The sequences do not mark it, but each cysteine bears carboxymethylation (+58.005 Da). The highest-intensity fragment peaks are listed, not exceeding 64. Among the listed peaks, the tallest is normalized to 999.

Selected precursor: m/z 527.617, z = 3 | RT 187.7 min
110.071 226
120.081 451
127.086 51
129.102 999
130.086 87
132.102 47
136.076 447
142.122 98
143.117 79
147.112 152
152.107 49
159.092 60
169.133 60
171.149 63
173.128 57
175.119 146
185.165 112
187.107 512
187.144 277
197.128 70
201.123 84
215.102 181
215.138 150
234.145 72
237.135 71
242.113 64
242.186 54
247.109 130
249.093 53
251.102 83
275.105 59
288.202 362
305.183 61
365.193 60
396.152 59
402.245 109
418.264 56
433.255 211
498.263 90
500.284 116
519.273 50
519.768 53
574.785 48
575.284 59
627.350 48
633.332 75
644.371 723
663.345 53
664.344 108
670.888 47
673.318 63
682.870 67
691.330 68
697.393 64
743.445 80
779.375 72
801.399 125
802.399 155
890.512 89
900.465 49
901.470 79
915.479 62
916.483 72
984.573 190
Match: LTLDTM(+15.99)FVPNTGKK - 90%
Modified residues: oxidation on M6; Chemical formula: C70H117N17O22S; Share of listed intensity explained: 39%; Bond coverage: 6 of 13; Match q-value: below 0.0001; Protein: Non-selective voltage-gated ion channel VDAC3 (VDAC3, A0A8J8XBM0); Position in protein: 98-111; Protein's organism: Callithrix jacchus; Measured neutral mass: 1579.829 Da; Stretches of unproven order: L1-T2, L3-T5, P9-K13
Ion assignments:
- 147.11: y1+ +K
- 644.37: y6+
- 743.45: y7+ +V
- 890.51: y8+ +F
- 519.27: y9++ +M(+15.99)
- 215.14: b2+ +LT
- 691.33: b6+
- 129.10: y1-H2O+
- 130.09: y1-NH3+
- 627.35: y6-NH3+
- 197.13: b2-H2O+
- 673.32: b6-H2O+
- 187.14: a2+
- 498.26: internal-PNTGK
- 120.08: Imm-F

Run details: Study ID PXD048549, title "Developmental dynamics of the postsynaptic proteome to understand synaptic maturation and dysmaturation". The study's record names Callithrix jacchus and Mus musculus. Recorded for this sample: health: normal; time: adult; extract: postsynaptic density fraction. Proteins were cut into peptides with trypsin. Instrument: Q Exactive HF-X; fragmentation: HCD.